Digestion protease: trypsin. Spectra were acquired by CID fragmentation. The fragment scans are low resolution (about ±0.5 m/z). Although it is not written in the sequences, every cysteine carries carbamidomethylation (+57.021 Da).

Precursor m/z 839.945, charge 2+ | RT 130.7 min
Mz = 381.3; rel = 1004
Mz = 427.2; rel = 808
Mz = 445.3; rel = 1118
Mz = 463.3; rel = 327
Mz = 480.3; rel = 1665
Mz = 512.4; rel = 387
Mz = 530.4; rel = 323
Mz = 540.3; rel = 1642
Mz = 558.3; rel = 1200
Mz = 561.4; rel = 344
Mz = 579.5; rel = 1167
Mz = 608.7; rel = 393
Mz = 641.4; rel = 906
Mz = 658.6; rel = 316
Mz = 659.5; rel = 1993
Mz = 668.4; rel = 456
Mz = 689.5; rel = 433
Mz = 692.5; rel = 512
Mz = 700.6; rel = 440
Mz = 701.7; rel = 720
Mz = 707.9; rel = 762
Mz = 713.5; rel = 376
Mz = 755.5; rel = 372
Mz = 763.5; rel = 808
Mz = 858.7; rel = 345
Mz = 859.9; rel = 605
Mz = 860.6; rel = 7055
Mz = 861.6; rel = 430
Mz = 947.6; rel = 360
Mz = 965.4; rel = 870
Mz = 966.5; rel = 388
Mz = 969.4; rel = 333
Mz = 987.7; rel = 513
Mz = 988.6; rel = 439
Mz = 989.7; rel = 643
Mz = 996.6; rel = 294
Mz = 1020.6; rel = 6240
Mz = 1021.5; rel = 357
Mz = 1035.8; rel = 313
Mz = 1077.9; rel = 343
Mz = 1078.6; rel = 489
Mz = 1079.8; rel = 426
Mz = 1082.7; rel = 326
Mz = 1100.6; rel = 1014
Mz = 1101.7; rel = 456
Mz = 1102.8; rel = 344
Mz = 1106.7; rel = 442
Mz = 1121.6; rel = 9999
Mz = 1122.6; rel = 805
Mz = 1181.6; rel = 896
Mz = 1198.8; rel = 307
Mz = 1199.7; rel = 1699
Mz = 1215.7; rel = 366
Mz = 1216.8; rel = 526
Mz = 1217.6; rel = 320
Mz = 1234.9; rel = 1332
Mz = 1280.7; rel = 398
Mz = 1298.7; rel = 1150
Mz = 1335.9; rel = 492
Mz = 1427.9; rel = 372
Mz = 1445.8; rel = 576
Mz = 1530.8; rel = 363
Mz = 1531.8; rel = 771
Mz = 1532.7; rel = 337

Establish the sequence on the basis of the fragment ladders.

Precursor record: m/z 839.945 | charge 2+ | neutral mass 1677.875 Da.

With water plus a proton (19.018) as the starting point, the y ladder from the C-terminus reads:
y? 381.3: +362.3 = a gap of unknown composition
y? 480.3: +99.0 = V
y? 579.5: +99.2 = V
y? 692.5: +113.0 = L/I
y? 763.5: +71.0 = A
y? 860.6: +97.1 = P
y? 1020.6: +160.0 = C(+57.02)
y? 1121.6: +101.0 = T
y? 1234.9: +113.3 = L/I
y? 1335.9: +101.0 = T
Last y ion to MH+: 343.0 = a gap of unknown composition

b ladder from the N-terminus, baseline proton = 1.007:
b? 445.3: +444.3 = a gap of unknown composition
b? 558.3: +113.0 = L/I
b? 659.5: +101.2 = T
b? 1100.6: +441.1 = a gap of unknown composition
b? 1199.7: +99.1 = V
b? 1298.7: +99.0 = V
b? 1445.8: +147.1 = F
Going from the last b ion to the whole peptide (MH+ minus water): 215.1 = a gap that fits K/Q + S, or N + T (order open)

Reading, N- to C-terminus: [343.0]TLTCPALVVF[215.1] (unresolved stretches are given as masses). L = Leu or Ile.

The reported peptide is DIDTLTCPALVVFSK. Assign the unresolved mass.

- DID: calculated 343.138, observed 343.0
- SK: calculated 215.127, observed 215.1
The peptide's calculated mass is 1677.865 Da.

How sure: confident
Peaks accounted for:
381.3 y3
427.2 b4-18
445.3 b4
463.3 y4-17
480.3 y4
530.4 a5
540.3 b5-18
558.3 b5
579.5 y5
641.4 b6-18
659.5 b6
668.4 y12^2
692.5 y6
763.5 y7
860.6 y8
861.6 y8 M+1
969.4 b9-18
1020.6 y9
1021.5 y9 M+1
1082.7 b10-18
1100.6 b10
1101.7 b10 M+1
1121.6 y10
1122.6 y10 M+1
1181.6 b11-18
1199.7 b11
1216.8 y11-18
1234.9 y11
1280.7 b12-18
1298.7 b12
1335.9 y12
1427.9 b13-18
1445.8 b13